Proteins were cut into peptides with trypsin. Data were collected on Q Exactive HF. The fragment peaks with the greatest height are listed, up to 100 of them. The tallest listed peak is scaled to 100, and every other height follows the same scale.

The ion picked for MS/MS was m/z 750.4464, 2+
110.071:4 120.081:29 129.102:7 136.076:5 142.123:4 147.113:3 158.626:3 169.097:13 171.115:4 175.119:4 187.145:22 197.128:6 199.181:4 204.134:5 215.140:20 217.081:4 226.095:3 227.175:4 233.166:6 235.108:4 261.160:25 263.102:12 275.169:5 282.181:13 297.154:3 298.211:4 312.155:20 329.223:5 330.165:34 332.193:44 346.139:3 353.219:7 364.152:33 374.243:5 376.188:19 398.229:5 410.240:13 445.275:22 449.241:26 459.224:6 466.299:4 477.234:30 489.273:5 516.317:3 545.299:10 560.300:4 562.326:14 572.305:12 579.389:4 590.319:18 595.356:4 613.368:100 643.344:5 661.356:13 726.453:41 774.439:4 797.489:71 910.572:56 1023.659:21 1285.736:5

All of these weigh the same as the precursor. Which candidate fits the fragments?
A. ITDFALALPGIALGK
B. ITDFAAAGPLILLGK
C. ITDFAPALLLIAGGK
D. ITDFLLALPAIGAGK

Answer: D
Looking at matched b and y ions, we get 8 for A, 7 for B, 10 for C and 17 for D.

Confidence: 99%
Fragment matches: [(120.081, "imm. F"), (129.102, "y1-H2O"), (147.113, "y1"), (169.097, "int. PA"), (171.115, "int. IG"), (187.145, "a2"), (197.128, "b2-H2O"), (199.181, "int. LL-CO"), (204.134, "y2"), (215.140, "b2"), (217.081, "int. TD"), (227.175, "int. LL"), (233.166, "int. FL-CO"), (235.108, "int. DF-CO"), (261.160, "int. FL"), (263.102, "int. DF"), (275.169, "y3"), (282.181, "int. ALP"), (298.211, "int. LLA"), (312.155, "b3-H2O"), (330.165, "b3"), (332.193, "y4"), (346.139, "int. TDF-H2O"), (353.219, "int. ALPA"), (364.152, "int. TDF"), (374.243, "int. FLL"), (376.188, "int. DFL"), (410.240, "int. PAIGA"), (445.275, "y5"), (449.241, "a4"), (459.224, "b4-H2O"), (477.234, "b4"), (489.273, "int. DFLL"), (516.317, "y6"), (562.326, "a5"), (572.305, "b5-H2O"), (590.319, "b5"), (613.368, "y7"), (726.453, "y8"), (774.439, "b7"), (797.489, "y9"), (910.572, "y10"), (1023.659, "y11"), (1285.736, "y13")]